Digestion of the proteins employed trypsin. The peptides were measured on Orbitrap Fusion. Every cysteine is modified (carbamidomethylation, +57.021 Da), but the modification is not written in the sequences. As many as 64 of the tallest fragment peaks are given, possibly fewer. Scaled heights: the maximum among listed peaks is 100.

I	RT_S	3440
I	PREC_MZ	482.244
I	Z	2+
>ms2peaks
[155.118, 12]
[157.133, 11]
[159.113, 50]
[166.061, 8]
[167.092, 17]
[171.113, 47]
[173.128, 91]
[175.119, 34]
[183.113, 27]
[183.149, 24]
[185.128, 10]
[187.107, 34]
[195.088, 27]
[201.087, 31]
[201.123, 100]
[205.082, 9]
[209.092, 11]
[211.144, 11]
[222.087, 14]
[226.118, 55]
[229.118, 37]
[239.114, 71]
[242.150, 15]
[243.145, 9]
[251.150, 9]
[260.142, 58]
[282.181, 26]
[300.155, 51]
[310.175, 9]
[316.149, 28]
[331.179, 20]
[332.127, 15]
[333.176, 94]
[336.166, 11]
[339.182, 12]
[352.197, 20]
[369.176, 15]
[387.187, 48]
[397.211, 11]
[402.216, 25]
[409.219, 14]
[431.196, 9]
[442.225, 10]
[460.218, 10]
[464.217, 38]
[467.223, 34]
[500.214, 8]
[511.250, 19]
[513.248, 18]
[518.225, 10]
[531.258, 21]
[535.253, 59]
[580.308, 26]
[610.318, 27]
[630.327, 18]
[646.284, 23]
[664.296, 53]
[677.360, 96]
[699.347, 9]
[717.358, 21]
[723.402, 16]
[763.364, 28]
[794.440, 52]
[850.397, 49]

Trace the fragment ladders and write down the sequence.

The precursor, m/z 482.244 with charge state 2+, has neutral mass 962.473 Da.

y series, read from the C-terminus, starting from water plus a proton (19.018):
y ion 205.082: +186.064 = a gap that fits W, or A + D, or E + G (order open)
y ion 333.176: +128.094 = K
y ion 464.217: +131.041 = M
y ion 535.253: +71.036 = A
y ion 664.296: +129.043 = E
y ion 763.364: +99.068 = V
y ion 850.397: +87.033 = S
Remainder from the last y ion to MH+: 113.08 = L/I

Reading, N- to C-terminus: LSVEAMK[gap 186.064] (unresolved stretches are given as masses). Each L may be isoleucine.

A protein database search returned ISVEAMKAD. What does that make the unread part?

The gap of 186.064 is AD, calculated 186.064.
Total: 962.474 Da calculated, 962.473 Da from the precursor.

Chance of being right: 99%
Annotation:
173.128: a2
183.113: b2-H2O
201.123: b2
205.082: y2
282.181: b3-H2O
300.155: int. VEA
316.149: y3-NH3
331.179: int. AMK
332.127: int. EAM
333.176: y3
387.187: int. SVEA
402.216: int. AMKA
431.196: int. VEAM
460.218: int. EAMK
464.217: y4
518.225: y5-NH3
535.253: y5
646.284: y6-H2O
664.296: y6
763.364: y7
850.397: y8
Probably co-isolated: THLGLNKPIYER, 3+, precursor 480.94. Ions: y1 175.119, b2 239.114, b3 352.197, b4 409.219, y3 467.223, y4 580.308, y5 677.360